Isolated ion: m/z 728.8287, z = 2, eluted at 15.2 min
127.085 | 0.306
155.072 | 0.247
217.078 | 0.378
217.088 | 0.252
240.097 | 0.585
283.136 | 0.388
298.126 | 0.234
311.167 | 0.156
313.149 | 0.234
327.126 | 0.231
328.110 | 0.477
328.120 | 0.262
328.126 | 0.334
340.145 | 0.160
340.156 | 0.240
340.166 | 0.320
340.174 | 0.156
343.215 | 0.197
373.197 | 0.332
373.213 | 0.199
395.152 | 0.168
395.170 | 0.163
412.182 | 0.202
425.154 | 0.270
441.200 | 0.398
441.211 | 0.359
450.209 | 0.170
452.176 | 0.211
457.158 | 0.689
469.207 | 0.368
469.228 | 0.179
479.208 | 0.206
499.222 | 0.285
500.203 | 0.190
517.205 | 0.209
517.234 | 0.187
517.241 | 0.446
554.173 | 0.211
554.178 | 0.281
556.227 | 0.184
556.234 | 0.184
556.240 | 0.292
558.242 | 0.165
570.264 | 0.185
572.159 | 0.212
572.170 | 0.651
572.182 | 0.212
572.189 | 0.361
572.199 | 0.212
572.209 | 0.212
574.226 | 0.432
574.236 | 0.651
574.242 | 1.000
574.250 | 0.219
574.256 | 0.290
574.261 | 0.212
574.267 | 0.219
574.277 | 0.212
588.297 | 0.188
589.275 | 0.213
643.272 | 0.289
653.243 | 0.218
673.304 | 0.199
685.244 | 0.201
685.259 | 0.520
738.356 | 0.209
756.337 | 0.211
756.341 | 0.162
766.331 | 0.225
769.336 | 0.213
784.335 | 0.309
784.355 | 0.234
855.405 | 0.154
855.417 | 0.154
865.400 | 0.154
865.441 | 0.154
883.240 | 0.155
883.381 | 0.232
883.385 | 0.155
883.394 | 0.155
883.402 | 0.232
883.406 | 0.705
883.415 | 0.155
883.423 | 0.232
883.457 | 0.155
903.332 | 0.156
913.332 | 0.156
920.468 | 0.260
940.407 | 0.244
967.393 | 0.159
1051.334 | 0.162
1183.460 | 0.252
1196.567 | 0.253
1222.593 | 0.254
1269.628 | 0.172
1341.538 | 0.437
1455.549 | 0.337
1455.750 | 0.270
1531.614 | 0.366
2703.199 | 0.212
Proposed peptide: LPDDEDVVGPGQES
Match probability: 0.90
PTMs: none
Formula: C60H93N15O27
Monoisotopic mass: 1455.6365 Da
Precursor error: +4.3 ppm
Explained intensity: 18%
Backbone bonds with an ion: 6 of 13
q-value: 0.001
Source protein: Syndecan-4 (SDC4, P31431)
Location: 42-55
Protein's organism: Homo sapiens
Annotated peaks: 517.234 y5, 574.250 y6, 673.304 y7, 441.200 b4, 685.259 b6, 784.335 b7, 883.406 b8, 940.407 b9, 1222.593 b12, 217.078 y2-H2O, 499.222 y5-H2O, 500.203 y5-NH3, 556.234 y6-H2O, 766.331 b7-H2O, 865.400 b8-H2O, 756.341 a7, 855.417 a8

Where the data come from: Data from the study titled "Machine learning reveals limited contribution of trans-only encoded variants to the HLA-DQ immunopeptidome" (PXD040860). Taxon: Homo sapiens. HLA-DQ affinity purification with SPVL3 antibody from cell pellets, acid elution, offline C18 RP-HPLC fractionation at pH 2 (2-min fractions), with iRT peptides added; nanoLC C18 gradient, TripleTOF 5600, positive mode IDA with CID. Sample conditions: run type: fraction series; strain: IHW09031; material: HLA-homozygous B lymphoblastoid cells; medium: RPMI with 15% fetal bovine serum and sodium pyruvate; extract: HLA-DQ-bound peptides (SPVL3 antibody affinity eluate); fraction: RP-HPLC fraction 18. Data were acquired on peptides that had not been treated with a protease. The experiment used TripleTOF 5600 as its mass spectrometer.